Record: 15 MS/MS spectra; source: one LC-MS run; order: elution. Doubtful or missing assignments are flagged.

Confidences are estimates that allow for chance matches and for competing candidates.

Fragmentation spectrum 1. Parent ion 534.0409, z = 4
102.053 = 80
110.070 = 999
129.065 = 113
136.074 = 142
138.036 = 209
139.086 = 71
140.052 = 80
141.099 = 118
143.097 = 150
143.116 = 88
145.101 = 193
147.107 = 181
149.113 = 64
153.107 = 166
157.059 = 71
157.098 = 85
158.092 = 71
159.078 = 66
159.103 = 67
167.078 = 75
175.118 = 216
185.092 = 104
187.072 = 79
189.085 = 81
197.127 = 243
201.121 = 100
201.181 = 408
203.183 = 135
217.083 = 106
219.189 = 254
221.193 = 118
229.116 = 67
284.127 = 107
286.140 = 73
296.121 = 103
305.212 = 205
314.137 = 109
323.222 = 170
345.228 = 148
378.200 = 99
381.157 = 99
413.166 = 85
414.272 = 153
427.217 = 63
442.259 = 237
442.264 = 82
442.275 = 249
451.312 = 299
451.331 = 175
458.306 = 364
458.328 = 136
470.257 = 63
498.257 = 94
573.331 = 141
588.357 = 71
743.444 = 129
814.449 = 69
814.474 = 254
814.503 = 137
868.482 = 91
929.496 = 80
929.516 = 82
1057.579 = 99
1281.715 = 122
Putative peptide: [+304.2054]-HPSELAHGANAGLDIAVR isolated at M+1, probability 45% / [+304.2054]-HPSELAHGAN[+0.9840]AGLDIAVR, probability 40%
The extra dalton could be deamidation or an isotope peak.
Fragment ions for the leading candidate: y1+ = 175.118, y3+ = 345.228, y4+ = 458.306, y5+ = 573.331, y7+ = 743.444, y8+ = 814.474, b1+ = 442.275, b4++ = 378.200, b5+ = 868.482, b6++ = 470.257, y1-NH3+ = 158.092, a1+ = 414.272, internal GLD = 286.140, internal PSEL = 427.217, internal PSELA = 498.257, Imm-H = 110.070, cleaved tag = 305.212

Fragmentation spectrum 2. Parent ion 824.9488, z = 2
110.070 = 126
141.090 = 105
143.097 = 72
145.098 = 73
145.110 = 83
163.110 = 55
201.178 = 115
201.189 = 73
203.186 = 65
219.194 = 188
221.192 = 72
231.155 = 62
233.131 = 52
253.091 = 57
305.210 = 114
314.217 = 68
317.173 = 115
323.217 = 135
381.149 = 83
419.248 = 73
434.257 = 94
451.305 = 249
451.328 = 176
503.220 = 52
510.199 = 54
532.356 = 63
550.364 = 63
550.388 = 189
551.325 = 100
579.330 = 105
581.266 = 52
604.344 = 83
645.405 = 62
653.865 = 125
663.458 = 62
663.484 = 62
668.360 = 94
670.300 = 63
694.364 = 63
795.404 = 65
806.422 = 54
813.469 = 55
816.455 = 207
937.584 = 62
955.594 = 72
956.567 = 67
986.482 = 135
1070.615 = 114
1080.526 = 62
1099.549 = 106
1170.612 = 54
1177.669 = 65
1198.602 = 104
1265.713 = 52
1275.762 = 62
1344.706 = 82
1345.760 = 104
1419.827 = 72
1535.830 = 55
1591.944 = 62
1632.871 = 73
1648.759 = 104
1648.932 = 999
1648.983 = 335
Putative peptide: ISLAGHDEYIVK[+304.2054], probability 99%
Modifications: an iTRAQ 8-plex tag on K12
Molecular formula: C68[13C]7H121N18[15N]O22
Fragment ions: y1+ = 451.328, y2+ = 550.388, y3+ = 663.458, y5+ = 955.594, y6+ = 1070.615, y7++ = 604.344, y9++ = 668.360, y11+ = 1535.830, b6+ = 579.330, b7+ = 694.364, b9+ = 986.482, b10+ = 1099.549, b11+ = 1198.602, y5-H2O+ = 937.584, p-NH3++ = 816.455, p+ = 1648.932, Imm-H = 110.070

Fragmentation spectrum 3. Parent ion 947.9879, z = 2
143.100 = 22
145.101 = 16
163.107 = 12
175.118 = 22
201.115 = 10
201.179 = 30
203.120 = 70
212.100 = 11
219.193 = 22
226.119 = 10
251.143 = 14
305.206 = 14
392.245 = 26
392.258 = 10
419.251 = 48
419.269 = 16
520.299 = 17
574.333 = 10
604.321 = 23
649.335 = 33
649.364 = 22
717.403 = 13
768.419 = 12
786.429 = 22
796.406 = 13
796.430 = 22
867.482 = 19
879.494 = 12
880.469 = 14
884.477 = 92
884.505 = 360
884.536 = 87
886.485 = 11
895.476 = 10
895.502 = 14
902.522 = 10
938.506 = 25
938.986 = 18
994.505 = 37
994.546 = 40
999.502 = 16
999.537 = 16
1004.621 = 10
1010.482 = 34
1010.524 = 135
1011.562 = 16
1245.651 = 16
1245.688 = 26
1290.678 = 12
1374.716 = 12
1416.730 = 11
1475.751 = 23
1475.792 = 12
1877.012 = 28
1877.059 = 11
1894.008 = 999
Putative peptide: [+304.2054]-NTEFVDPNVSQLAR isolated at M+1, probability 99%
Modifications: an iTRAQ 8-plex tag on the N-terminus
Molecular formula: C75[13C]7H132N23[15N]O27
Fragment ions: y1+ = 175.118, y5+ = 574.333, y8+ = 884.505, y9+ = 999.537, y11+ = 1245.651, y12+ = 1374.716, y13+ = 1475.751, b1+ = 419.251, b2+ = 520.299, b3+ = 649.335, b4+ = 796.406, b5+ = 895.476, b6+ = 1010.524, y8-NH3+ = 867.482, a4+ = 768.419, p-H2O++ = 938.506, p-NH3++ = 938.986

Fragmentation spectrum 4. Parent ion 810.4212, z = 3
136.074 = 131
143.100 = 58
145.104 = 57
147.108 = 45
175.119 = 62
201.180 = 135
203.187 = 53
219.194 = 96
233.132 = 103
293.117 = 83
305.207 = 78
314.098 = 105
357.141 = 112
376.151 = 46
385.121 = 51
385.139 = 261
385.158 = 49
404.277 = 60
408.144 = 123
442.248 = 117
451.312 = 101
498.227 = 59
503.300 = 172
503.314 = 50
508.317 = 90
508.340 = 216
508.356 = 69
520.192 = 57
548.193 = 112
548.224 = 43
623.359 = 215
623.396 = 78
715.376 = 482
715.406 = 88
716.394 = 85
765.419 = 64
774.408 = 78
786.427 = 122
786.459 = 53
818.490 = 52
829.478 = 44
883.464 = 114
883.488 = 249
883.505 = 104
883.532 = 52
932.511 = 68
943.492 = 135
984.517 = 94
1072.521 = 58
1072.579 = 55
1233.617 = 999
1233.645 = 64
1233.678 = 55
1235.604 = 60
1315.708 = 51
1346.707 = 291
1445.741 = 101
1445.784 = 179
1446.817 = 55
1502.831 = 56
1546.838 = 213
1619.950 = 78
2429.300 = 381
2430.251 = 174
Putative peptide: [+304.2054]-VNREEWDIVTPYN[+0.9840]GK[+304.2054], probability 99%
Modifications: an iTRAQ 8-plex tag on the N-terminus, deamidation on N13 and an iTRAQ 8-plex tag on K15
Molecular formula: C95[13C]14H169N27[15N]2O33
Fragment ions: y1+ = 451.312, y2+ = 508.340, y3+ = 623.359, y4+ = 786.427, y5+ = 883.488, y5++ = 442.248, y6+ = 984.517, b1+ = 404.277, b5+ = 932.511, b7+ = 1233.617, b8+ = 1346.707, b9+ = 1445.784, b10+ = 1546.838, p+ = 2429.300, internal PYN[+0.9840] = 376.151, Imm-Y = 136.074

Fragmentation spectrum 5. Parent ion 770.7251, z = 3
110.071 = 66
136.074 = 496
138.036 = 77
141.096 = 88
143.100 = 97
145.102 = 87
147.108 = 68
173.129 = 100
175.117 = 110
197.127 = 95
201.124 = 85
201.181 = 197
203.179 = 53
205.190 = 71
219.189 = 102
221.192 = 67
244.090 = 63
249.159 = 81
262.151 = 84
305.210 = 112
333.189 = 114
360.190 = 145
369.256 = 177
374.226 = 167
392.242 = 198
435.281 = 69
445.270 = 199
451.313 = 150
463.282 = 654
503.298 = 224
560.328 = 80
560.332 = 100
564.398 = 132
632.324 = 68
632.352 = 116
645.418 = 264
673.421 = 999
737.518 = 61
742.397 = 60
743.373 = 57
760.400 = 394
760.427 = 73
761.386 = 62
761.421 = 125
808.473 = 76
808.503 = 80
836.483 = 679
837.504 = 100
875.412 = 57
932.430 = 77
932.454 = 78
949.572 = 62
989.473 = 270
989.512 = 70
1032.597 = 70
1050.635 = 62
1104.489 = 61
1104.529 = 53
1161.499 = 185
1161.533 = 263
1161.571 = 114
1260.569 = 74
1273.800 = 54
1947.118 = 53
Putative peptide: [+304.2054]-SAPIYITVGDGGN[+0.9840]QEGLASR, probability 95%
Modifications: an iTRAQ 8-plex tag on the N-terminus and deamidation on N13
Molecular formula: C92[13C]7H160N27[15N]O35
Fragment ions: y1+ = 175.117, y2+ = 262.151, y3+ = 333.189, y5+ = 503.298, y6+ = 632.324, y7+ = 760.400, y8+ = 875.412, y9+ = 932.454, y10+ = 989.473, y11+ = 1104.489, y12+ = 1161.499, y13+ = 1260.569, b1+ = 392.242, b2+ = 463.282, b3+ = 560.332, b4+ = 673.421, b5+ = 836.483, b6+ = 949.572, b7+ = 1050.635, y7-H2O+ = 742.397, y7-NH3+ = 743.373, b2-H2O+ = 445.270, b7-H2O+ = 1032.597, a2+ = 435.281, internal TV-CO = 173.129, internal TV = 201.124, Imm-Y = 136.074, cleaved tag = 305.210

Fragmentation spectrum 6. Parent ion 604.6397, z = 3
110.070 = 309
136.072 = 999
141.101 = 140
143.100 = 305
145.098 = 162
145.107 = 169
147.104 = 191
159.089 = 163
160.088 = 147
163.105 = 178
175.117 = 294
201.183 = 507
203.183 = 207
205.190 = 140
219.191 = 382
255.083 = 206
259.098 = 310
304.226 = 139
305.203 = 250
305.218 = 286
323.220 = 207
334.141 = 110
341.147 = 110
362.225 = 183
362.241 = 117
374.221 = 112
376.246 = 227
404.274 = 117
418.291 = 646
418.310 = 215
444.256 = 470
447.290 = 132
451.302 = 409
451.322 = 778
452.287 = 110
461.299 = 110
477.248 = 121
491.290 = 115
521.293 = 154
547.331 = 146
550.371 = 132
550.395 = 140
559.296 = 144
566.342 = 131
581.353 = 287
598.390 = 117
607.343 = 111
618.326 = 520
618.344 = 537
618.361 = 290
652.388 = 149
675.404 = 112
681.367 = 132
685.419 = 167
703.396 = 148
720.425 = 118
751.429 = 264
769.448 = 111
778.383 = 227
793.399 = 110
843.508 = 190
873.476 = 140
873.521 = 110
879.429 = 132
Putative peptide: [+304.2054]-LYTSYTC[+57.0215]PFAQR isolated at M+1, probability 99%
Modifications: an iTRAQ 8-plex tag on the N-terminus and carbamidomethylation on C7
Molecular formula: C75[13C]7H123N20[15N]O23S
Fragment ions: y1+ = 175.117, y3+ = 374.221, y4+ = 521.293, y5+ = 618.344, y6+ = 778.383, y7+ = 879.429, b1+ = 418.291, b2+ = 581.353, b4+ = 769.448, b4-H2O+ = 751.429, cleaved tag = 305.218

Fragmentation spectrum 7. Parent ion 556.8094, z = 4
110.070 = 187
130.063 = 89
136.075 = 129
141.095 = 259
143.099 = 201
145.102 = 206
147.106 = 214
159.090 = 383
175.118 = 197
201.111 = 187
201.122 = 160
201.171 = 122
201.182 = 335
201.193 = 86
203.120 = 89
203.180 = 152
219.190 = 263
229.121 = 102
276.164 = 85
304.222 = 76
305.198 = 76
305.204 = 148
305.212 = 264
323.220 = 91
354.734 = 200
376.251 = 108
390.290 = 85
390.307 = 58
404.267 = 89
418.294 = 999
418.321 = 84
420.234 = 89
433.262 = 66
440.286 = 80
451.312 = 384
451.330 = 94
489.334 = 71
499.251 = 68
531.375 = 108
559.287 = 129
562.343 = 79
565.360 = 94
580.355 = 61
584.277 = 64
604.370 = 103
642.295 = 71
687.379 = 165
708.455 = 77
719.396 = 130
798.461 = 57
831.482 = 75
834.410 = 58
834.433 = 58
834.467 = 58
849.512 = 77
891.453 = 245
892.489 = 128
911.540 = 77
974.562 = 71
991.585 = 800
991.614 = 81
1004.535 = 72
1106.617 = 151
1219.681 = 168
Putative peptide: [+304.2054]-LWDDGIIDPADTRK[+304.2054] isolated at M+1, probability 99%
Modifications: an iTRAQ 8-plex tag on the N-terminus and an iTRAQ 8-plex tag on K14
Molecular formula: C85[13C]14H159N25[15N]2O30
Fragment ions: y1+ = 451.312, y3+ = 708.455, y3++ = 354.734, y6+ = 991.585, y7+ = 1106.617, y8+ = 1219.681, b1+ = 418.294, b2+ = 604.370, b3+ = 719.396, b4+ = 834.433, b5+ = 891.453, b6+ = 1004.535, y6-NH3+ = 974.562, a1+ = 390.307, Imm-W = 159.090, cleaved tag = 305.212

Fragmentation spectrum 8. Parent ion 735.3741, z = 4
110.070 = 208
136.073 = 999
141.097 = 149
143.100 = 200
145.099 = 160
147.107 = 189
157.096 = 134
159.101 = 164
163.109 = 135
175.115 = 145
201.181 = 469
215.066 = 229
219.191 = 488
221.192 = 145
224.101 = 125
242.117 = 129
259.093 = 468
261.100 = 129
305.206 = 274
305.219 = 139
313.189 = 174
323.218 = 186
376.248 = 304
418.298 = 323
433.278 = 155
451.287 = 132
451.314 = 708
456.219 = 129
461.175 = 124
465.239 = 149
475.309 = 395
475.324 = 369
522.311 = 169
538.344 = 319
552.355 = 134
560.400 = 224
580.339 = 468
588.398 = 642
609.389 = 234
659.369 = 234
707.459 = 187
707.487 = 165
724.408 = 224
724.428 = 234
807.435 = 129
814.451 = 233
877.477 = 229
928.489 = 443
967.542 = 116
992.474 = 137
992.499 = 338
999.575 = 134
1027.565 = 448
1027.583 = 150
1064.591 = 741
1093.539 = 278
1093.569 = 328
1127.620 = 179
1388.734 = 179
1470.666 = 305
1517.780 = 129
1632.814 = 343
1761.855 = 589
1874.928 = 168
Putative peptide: [+304.2054]-AGFPHNVVFDEDEIPSGVDASK[+304.2054], probability 99%
Modifications: an iTRAQ 8-plex tag on the N-terminus and an iTRAQ 8-plex tag on K22
Molecular formula: C117[13C]14H200N32[15N]2O42
Fragment ions: y1+ = 451.314, y2+ = 538.344, y3+ = 609.389, y4+ = 724.408, y7+ = 967.542, y8+ = 1064.591, b1+ = 376.248, b2+ = 433.278, b3+ = 580.339, b5+ = 814.451, b6+ = 928.489, b7+ = 1027.565, b10+ = 1388.734, b11+ = 1517.780, b12+ = 1632.814, b13+ = 1761.855, b14+ = 1874.928, b4-H2O+ = 659.369, a3+ = 552.355, a7+ = 999.575, internal NVV = 313.189, Imm-H = 110.070

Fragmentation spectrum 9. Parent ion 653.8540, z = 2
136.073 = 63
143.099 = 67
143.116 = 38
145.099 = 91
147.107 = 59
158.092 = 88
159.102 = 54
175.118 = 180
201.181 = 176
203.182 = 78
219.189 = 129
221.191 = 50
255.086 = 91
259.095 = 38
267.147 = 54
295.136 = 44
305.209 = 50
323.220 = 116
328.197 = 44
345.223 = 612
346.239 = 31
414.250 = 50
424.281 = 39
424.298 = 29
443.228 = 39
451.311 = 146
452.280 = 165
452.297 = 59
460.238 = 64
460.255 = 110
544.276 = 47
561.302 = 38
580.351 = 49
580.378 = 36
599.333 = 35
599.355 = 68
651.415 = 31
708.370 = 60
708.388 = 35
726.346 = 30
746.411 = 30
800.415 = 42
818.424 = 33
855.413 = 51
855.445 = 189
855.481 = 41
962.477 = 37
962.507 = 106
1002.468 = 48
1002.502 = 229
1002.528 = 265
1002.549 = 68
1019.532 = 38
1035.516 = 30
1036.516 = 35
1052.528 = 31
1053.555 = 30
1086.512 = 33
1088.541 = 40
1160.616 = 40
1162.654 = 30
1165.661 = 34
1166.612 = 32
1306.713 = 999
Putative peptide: [+304.2054]-FFFTN[+0.9840]GLR, probability 99%
Modifications: an iTRAQ 8-plex tag on the N-terminus and deamidation on N5
Molecular formula: C56[13C]7H91N14[15N]O15
Fragment ions: y1+ = 175.118, y3+ = 345.223, y4+ = 460.255, y5+ = 561.302, y6+ = 708.370, y7+ = 855.445, b1+ = 452.280, b2+ = 599.355, b3+ = 746.411, b5+ = 962.507, b6+ = 1019.532, y1-NH3+ = 158.092, y3-NH3+ = 328.197, y4-NH3+ = 443.228, y5-NH3+ = 544.276, b6-NH3+ = 1002.502, a1+ = 424.281, p+ = 1306.713

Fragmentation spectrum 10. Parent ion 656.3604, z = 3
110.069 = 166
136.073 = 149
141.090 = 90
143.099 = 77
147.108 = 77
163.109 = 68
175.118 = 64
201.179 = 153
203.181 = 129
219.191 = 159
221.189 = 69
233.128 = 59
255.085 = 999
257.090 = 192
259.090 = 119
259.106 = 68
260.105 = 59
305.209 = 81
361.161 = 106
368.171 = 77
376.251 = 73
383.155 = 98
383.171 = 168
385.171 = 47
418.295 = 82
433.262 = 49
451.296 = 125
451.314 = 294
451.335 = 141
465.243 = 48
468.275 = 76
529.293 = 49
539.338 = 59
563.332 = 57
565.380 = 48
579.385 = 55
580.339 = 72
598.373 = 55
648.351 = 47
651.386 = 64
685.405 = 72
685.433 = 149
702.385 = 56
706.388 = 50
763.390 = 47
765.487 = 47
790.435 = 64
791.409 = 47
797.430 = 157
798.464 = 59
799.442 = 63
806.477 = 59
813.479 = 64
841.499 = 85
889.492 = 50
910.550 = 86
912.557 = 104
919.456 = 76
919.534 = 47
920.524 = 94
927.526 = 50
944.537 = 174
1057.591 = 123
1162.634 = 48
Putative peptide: no peptide assigned

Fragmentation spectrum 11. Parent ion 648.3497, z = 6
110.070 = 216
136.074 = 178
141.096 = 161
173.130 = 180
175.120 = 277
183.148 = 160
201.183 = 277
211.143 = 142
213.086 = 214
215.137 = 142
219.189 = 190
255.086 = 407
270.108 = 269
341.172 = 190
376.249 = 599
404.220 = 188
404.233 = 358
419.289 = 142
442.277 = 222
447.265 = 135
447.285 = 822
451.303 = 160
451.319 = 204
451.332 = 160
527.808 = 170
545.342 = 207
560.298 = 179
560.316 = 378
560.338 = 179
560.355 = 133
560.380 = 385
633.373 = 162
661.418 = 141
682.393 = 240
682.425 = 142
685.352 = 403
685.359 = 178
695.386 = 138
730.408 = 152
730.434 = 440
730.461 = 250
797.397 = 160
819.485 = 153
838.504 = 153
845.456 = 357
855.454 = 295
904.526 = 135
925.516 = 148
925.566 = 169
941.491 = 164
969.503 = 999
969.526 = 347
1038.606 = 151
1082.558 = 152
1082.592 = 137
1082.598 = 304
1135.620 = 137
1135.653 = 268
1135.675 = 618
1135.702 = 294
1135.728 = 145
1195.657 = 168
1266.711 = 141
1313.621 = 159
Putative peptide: [+304.2054]-HAGDLGNILAGPDGVAEISITDSQIPLSGVHSILGR isolated at M+1, probability 85%
Modifications: an iTRAQ 8-plex tag on the N-terminus
Molecular formula: C162[13C]7H279N48[15N]O55
Fragment ions: y1+ = 175.120, y5+ = 545.342, y6+ = 682.393, y8+ = 838.504, y9+ = 925.516, y10+ = 1038.606, y11+ = 1135.653, b1+ = 442.277, b4+ = 685.359, b6+ = 855.454, b7+ = 969.503, b8+ = 1082.592, b9+ = 1195.657, b10+ = 1266.711, internal GPD = 270.108, Imm-H = 110.070

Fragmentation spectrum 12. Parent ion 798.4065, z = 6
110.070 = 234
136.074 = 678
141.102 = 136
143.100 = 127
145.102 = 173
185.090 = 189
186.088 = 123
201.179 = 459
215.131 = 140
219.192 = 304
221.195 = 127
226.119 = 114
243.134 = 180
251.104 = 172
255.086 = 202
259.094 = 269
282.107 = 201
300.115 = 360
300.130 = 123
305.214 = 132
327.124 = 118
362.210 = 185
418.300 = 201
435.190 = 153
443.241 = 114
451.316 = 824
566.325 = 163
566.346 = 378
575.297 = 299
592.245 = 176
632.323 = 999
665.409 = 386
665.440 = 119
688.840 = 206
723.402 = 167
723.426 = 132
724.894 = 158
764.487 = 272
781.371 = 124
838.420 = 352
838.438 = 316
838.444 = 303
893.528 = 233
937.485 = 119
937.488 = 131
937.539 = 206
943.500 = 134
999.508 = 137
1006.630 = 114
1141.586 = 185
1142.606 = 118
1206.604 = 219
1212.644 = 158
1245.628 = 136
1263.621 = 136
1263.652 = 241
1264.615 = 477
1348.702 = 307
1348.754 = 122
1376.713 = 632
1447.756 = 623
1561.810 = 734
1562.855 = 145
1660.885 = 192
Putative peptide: [+304.2054]-FR[+0.9840]NDVPDGGLANVAATVMN[+0.9840]LHGFVAPSDYETTLIEVVDK[+304.2054], probability 85% / [+304.2054]-FR[+0.9840]NDVPDGGLAN[+0.9840]VAATVMNLHGFVAPSDYETTLIEVVDK[+304.2054], probability 5%
Too few site-determining ions to place the modification firmly.
Modifications: an iTRAQ 8-plex tag on the N-terminus, citrullination on R2, deamidation on N19 and an iTRAQ 8-plex tag on K39
Molecular formula: C199[13C]14H334N52[15N]2O68S
Fragment ions for the leading candidate: y1+ = 451.316, y2+ = 566.346, y3+ = 665.409, y4+ = 764.487, y5+ = 893.528, y19++ = 1212.644, b3+ = 723.402, b3++ = 362.210, b4+ = 838.438, b5+ = 937.488, b7++ = 575.297, b8+ = 1206.604, b9+ = 1263.621, b9++ = 632.323, b10+ = 1376.713, b11+ = 1447.756, b12+ = 1561.810, b13+ = 1660.885, b9-H2O+ = 1245.628, b16-H2O++ = 943.500, internal AN = 186.088, internal IE = 243.134, Imm-H = 110.070, Imm-Y = 136.074, cleaved tag = 305.214

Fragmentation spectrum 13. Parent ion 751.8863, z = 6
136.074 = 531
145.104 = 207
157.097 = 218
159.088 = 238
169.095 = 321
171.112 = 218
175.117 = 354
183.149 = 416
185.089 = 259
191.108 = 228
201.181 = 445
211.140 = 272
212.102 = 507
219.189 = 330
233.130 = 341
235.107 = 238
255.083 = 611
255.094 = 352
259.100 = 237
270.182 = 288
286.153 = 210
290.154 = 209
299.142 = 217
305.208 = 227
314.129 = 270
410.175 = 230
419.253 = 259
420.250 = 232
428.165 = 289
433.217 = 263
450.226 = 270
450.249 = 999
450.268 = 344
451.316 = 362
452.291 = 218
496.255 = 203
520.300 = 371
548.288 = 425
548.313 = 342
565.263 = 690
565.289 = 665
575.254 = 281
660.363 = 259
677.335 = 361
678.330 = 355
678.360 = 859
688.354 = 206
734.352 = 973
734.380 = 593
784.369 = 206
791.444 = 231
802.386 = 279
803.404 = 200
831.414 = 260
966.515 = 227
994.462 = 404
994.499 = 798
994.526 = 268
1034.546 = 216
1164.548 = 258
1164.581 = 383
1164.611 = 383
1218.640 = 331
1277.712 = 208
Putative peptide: [+304.2054]-NEEGPYIGLVIPNSFELNPLLQNPAYTPSENIIDFAGR, probability 90%
Modifications: an iTRAQ 8-plex tag on the N-terminus
Molecular formula: C198[13C]7H313N50[15N]O63
Fragment ions: y1+ = 175.117, y4+ = 450.249, y5+ = 565.263, y6+ = 678.360, y7+ = 791.444, y9+ = 1034.546, b1+ = 419.253, b2+ = 548.288, b3+ = 677.335, b4+ = 734.352, b5+ = 831.414, b6+ = 994.462, b8+ = 1164.581, y3-NH3+ = 286.153, y4-NH3+ = 433.217, y18-H2O++ = 994.499, a2+ = 520.300, internal GLV = 270.182, Imm-Y = 136.074, cleaved tag = 305.208

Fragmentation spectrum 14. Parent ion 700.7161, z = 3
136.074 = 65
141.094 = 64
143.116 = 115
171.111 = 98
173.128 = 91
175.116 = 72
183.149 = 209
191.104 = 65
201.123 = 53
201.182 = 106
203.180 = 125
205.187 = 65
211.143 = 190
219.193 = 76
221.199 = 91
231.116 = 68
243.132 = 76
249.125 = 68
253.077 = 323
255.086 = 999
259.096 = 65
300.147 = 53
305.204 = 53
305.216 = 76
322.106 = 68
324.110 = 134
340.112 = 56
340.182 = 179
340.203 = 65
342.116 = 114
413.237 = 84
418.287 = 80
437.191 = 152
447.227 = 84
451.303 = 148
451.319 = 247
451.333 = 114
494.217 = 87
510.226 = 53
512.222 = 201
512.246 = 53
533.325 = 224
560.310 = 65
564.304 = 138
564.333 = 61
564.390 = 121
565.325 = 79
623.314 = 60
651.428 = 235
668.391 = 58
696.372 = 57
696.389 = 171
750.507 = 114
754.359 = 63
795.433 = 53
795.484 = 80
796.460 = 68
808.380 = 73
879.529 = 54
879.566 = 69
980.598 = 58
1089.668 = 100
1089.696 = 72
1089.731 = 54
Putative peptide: [+304.2054]-LDYVLALTVEN[+0.9840]FLER, probability 40%
Fragment ions: y1+ = 175.116, y4+ = 564.304, y6+ = 808.380, b2+ = 533.325, b3+ = 696.389, a3+ = 668.391, Imm-Y = 136.074

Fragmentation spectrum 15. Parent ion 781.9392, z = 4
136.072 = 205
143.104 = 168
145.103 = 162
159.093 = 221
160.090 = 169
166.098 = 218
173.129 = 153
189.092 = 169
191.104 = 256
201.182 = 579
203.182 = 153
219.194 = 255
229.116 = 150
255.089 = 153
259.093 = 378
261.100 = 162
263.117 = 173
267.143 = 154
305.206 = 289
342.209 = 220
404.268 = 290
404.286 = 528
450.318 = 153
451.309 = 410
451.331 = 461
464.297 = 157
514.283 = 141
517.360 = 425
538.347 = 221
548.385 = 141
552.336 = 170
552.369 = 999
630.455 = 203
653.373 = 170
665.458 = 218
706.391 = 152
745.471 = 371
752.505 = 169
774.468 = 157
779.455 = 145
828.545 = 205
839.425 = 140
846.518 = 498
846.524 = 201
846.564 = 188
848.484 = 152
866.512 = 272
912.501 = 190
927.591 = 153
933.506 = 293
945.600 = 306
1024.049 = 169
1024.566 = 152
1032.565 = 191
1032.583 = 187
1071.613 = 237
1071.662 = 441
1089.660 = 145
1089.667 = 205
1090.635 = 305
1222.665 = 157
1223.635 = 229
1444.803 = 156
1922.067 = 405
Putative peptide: [+304.2054]-VILDTVGSIVQ[+0.9840]ESERDVLNSLTK[+304.2054], probability 50% / [+304.2054]-VILDTVGSIVQESERDVLNSLTK[+304.2054] isolated at M+1, probability 25% / [+304.2054]-VILDTVGSIVQESERDVLN[+0.9840]SLTK[+304.2054], probability 15%
Fragment ions for the leading candidate: y2+ = 552.369, y3+ = 665.458, y5+ = 866.512, y13++ = 912.501, b1+ = 404.286, b2+ = 517.360, b3+ = 630.455, b4+ = 745.471, b5+ = 846.524, b6+ = 945.600, b8+ = 1089.660, b16++ = 1024.049, b6-H2O+ = 927.591, b8-H2O+ = 1071.662

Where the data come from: The biological material was derived from Arachis hypogaea. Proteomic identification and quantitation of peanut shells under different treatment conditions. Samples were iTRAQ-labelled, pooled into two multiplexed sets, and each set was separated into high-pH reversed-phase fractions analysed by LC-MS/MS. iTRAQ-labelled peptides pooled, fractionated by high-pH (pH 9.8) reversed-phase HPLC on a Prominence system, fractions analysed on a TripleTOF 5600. Sample conditions: run type: fraction series; material: shell; extract: high-pH reversed-phase peptide fraction; itraq channels: mixed treatment conditions. Proteolysis was carried out with trypsin. Mass spectrometer: TripleTOF 5600.